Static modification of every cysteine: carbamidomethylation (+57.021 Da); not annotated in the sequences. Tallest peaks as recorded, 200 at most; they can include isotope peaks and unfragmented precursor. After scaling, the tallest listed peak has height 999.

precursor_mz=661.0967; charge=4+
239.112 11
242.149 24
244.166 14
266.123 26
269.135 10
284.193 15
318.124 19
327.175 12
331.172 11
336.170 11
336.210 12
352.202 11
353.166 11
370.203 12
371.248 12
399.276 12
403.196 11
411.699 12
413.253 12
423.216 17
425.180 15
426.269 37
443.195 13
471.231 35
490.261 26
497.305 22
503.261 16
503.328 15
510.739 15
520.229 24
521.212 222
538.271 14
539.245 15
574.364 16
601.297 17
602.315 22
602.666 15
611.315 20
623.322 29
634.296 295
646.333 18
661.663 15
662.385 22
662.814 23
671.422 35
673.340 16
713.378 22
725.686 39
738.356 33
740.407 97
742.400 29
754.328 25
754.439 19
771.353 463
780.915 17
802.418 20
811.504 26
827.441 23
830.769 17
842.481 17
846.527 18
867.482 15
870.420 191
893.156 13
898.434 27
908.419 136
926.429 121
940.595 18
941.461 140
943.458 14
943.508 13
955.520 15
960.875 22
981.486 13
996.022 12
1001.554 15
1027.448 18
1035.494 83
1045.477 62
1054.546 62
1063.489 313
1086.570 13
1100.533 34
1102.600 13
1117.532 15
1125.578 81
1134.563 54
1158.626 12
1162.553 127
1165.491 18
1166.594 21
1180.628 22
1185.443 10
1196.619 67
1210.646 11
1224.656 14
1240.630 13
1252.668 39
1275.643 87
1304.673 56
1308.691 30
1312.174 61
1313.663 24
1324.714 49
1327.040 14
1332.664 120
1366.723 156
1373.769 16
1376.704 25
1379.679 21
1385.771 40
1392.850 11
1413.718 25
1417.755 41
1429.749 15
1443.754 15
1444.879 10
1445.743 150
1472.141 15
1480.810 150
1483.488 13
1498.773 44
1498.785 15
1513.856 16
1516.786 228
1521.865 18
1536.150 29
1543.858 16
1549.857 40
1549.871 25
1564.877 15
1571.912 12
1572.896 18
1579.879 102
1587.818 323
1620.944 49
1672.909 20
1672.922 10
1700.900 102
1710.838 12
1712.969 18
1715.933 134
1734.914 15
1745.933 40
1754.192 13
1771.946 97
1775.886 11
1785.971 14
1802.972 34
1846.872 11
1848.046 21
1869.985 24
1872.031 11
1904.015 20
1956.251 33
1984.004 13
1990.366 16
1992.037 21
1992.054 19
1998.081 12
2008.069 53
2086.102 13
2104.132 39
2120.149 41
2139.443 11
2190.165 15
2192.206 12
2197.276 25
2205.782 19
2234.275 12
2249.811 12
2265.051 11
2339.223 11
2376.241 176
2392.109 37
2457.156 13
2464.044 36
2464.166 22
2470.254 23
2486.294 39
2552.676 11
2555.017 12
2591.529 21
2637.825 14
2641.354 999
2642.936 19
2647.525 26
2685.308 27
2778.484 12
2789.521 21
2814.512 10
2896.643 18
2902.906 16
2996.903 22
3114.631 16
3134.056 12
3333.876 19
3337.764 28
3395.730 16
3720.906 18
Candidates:
  HQGQSLSTSHVLGLAALAVHLGECR (99%)
Calculated mass: 2640.3555 Da
Mass error: +0.8 ppm
Protein: Fanconi anemia group A protein homolog (Fanca, Q9JL70)
Location: 769-793
Annotation: [(2641.354, "prec"), (771.353, "y6"), (1587.818, "b16"), (1063.489, "b10"), (634.296, "y5"), (1516.786, "b15"), (521.212, "y4"), (870.420, "y7"), (2376.241, "y23"), (1366.723, "y13"), (1445.743, "b14"), (941.461, "y8"), (908.419, "b9-H2O"), (1715.933, "y16"), (1162.553, "b11"), (926.429, "b9"), (1332.664, "b13"), (1700.900, "b17"), (740.407, "y14++"), (1771.946, "b18"), (1275.643, "b12"), (1035.494, "a10"), (1125.578, "y10"), (1196.619, "y11"), (1045.477, "b10-H2O"), (1054.546, "y9"), (1304.673, "a13"), (1134.563, "a11"), (2008.069, "b20"), (1498.773, "b15-H2O"), (1417.755, "a14"), (2104.132, "y20"), (2486.294, "y24-H2O"), (471.231, "y8++"), (1802.972, "y17"), (738.356, "b7"), (898.434, "a9"), (266.123, "b2"), (754.328, "y6-NH3"), (520.229, "b5-H2O"), (242.149, "int(GLA)"), (1904.015, "y18"), (1672.909, "a17"), (318.124, "y2-NH3"), (943.508, "y18-H2O++"), (2086.102, "y20-H2O"), (996.022, "y19++")]

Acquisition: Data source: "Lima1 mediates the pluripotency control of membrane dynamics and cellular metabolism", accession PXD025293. Biological source: Mus musculus. Experimental condition: treatment: proximity-dependent biotinylation of Lima1 interactors; extract: anti-biotin antibody enrichment of biotinylated peptides. Digestion enzyme: trypsin. Tandem mass spectra were obtained on timsTOF Pro. These are deconvoluted peaks, so an ion of higher charge, the precursor included, can appear at its 1+ m/z.